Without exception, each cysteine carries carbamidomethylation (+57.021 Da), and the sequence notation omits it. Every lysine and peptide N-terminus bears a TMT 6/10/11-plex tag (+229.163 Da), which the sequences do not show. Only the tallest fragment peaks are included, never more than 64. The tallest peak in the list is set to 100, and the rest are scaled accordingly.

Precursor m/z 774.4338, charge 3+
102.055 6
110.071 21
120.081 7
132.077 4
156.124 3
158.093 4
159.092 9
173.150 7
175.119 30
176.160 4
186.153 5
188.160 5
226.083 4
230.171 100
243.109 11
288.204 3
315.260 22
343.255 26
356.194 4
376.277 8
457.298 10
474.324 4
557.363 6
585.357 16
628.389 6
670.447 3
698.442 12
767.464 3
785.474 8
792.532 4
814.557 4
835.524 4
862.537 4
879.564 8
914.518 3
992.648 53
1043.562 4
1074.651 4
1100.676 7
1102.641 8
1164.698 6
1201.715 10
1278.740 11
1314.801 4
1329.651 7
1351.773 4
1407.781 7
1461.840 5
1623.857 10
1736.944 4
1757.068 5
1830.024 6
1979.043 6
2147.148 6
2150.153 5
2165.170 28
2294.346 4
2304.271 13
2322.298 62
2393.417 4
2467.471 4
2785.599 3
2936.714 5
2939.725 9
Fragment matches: y(1) at 175.119; y(2) at 288.204; y(4) at 792.532; y(5) at 879.564; y(6) at 992.648; y(8) at 1164.698; y(9) at 1278.740; y(10) at 1407.781; y(12) at 1623.857; y(13) at 1736.944; y(15) at 1979.043; b(1) at 343.255; b(2) at 457.298; b(3) at 585.357; b(4) at 698.442; b(5) at 785.474; b(6) at 914.518; b(7) at 1043.562; b(10) at 1329.651; y(1)-NH3 at 158.093; y(5)-NH3 at 862.537; b(5)-H2O at 767.464; a(1) at 315.260; a(3) at 557.363; a(4) at 670.447; NQ internal at 243.109; NQL internal at 356.194; imm(E) at 102.055; imm(F) at 120.081; tag ion at 230.171
Proposed sequence: INQLSEENGDLSFKLR
Posterior probability: 0.99
PTMs: only the fixed ones | Molecular formula: C96[13C]8H171N25[15N]2O32 | Matched intensity: 58% | Backbone bonds with an ion: 13 of 15 | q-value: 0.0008 | Protein match: Nuclear mitotic apparatus protein 1 (NUMA1, Q14980) | Protein positions: 313-328 | Taxon: Homo sapiens | Order not shown by the fragments: G9-D10, F13-K14

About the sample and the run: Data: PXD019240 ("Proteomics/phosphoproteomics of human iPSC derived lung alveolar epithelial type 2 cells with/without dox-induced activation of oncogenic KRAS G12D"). Material from Homo sapiens was analysed. The sample: strain: iPSC line with NKX2-1 GFP and SFTPC tdTomato reporters; material: iPSC-derived alveolar epithelial type 2 cells; genotype: doxycycline-inducible KRAS G12D in AAVS1; extract: whole proteome; tmt mix: doxycycline vs vehicle. Cleavage enzyme: trypsin. The measurements were made on Q Exactive HF-X. The software merged each recognised isotope cluster into one peak at charge 1.